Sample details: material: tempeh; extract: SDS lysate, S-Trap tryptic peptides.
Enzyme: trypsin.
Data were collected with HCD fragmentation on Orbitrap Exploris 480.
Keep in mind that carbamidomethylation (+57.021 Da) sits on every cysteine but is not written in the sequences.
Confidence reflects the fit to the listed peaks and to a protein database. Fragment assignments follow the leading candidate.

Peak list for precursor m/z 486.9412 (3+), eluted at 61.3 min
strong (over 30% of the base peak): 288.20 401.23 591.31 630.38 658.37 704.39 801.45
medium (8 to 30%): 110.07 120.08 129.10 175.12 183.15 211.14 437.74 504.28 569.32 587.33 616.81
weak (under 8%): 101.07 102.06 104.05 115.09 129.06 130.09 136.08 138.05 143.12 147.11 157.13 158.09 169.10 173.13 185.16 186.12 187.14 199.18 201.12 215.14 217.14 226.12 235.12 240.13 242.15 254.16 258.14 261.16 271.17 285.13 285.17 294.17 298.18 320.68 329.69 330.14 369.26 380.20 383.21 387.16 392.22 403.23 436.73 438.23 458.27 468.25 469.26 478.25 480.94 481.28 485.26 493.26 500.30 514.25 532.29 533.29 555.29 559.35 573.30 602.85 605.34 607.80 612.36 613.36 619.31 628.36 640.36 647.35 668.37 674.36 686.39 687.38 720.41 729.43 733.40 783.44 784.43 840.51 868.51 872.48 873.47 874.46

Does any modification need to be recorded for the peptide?
Negative.

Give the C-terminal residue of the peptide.
Residue: arginine (R).

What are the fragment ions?
175.12	y1
288.20	y2
403.23	y3
504.28	y4
591.31	y5
704.39	y6
801.45	y7
401.23	y7 2+
872.48	y8
369.26	b3
500.30	b4
587.33	b5
294.17	b5 2+
658.37	b6
329.69	b6 2+
868.51	b8
158.09	y1-NH3
573.30	y5-H2O
686.39	y6-H2O
783.44	y7-H2O
784.43	y7-NH3
392.22	y7-H2O 2+
120.08	b2-NH3 2+
569.32	b5-H2O
285.17	b5-H2O 2+
640.36	b6-H2O
320.68	b6-H2O 2+
630.38	a6
480.94	precursor-H2O 3+
169.10	int AP
173.13	int LS-CO
183.15	int PL-CO
201.12	int LS
211.14	int PL
298.18	int PLS
514.25	int PLSTD
104.05	Imm-M
481.28	precursor-H2O 3+ 13C

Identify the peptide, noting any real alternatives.
RVLMSAPLSTDLR (99%)

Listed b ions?
b3, b4, b5, b6 and b8.

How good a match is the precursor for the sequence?
The theoretical m/z is 486.9414, which gives an error of -0.5 ppm.

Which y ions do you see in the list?
y1, y2, y3, y4, y5, y6, y7 and y8.

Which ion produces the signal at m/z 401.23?
The peak at m/z 401.23 belongs to y7 2+, i.e. the last 7 residues (PLSTDLR), charge 2+.